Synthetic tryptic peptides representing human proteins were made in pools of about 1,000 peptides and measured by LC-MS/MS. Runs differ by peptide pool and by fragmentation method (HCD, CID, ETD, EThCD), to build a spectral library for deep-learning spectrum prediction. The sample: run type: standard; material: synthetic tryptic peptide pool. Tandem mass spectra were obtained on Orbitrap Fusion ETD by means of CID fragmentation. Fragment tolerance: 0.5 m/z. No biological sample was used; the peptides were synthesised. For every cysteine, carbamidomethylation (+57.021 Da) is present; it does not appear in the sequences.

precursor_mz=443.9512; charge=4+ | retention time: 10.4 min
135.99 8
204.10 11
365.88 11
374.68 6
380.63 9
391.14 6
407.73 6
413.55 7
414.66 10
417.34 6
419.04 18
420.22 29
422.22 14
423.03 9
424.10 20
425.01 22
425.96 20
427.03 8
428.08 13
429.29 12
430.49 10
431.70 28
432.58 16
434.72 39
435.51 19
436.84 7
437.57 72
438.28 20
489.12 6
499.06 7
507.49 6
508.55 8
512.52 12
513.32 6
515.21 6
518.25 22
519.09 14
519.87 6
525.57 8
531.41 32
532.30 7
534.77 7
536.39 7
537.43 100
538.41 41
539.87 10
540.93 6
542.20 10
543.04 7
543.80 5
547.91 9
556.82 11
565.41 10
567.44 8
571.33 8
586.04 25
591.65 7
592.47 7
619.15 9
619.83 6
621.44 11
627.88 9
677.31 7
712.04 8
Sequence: YGSHSEVQHNDVSEGK
Conf.: very high, 99%
PTMs: none | Elemental formula: C73H109N23O29 | Precursor mass error: -0.3 ppm | Intensity explained: 23% | Backbone bonds with an ion: 7 of 15 | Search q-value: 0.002 | Precursor neutral mass: 1771.776 Da | Order taken from the database: G2-S5, Q8-D11, S13-E14, G15-K16
Explained peaks: {"204.10": "y2", "380.63": "b7^2+ or b10^3+", "419.04": "b11^3+", "420.22": "y4", "507.49": "y9^2+", "537.43": "y15^3+", "556.82": "y10^2+", "621.44": "y11^2+", "627.88": "b11^2+", "677.31": "b12^2+"}